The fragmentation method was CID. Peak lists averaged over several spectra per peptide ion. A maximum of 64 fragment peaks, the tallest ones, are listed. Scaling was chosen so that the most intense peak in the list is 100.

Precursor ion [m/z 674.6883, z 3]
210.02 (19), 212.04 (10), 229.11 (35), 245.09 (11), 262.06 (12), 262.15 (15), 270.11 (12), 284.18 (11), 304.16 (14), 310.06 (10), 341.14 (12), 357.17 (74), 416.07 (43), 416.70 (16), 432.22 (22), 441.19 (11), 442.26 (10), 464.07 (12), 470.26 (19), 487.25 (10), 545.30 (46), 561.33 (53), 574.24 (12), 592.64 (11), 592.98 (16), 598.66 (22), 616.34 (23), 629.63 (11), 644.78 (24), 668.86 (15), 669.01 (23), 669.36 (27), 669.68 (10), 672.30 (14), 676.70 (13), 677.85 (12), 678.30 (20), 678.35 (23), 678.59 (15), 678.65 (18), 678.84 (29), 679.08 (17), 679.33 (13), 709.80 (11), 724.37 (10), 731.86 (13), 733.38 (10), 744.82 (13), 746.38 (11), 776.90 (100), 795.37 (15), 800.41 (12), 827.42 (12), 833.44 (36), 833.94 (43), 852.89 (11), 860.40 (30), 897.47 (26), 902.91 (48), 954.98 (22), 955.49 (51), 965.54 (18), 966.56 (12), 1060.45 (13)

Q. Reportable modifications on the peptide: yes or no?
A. No, nothing to report.

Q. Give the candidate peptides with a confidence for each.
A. {"LDQISENEKSGFISLVSR": "99%"}

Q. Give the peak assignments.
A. 229.11: b_2, 262.15: y_2, 357.17: b_3, 442.26: a_4, 470.26: b_4, 561.33: y_5, 598.66: y_16 3+, 668.86: y_12 2+, 669.01: parent-NH3 3+, 669.36: parent-NH3 3+ isotope, 669.68: parent-NH3 3+ 2nd isotope, 724.37: y_13-H2O 2+, 733.38: y_13 2+, 776.90: y_14 2+, 833.44: y_15 2+, 833.94: y_15 2+ isotope, 897.47: y_16 2+, 954.98: y_17 2+, 965.54: y_9, 966.56: y_9 isotope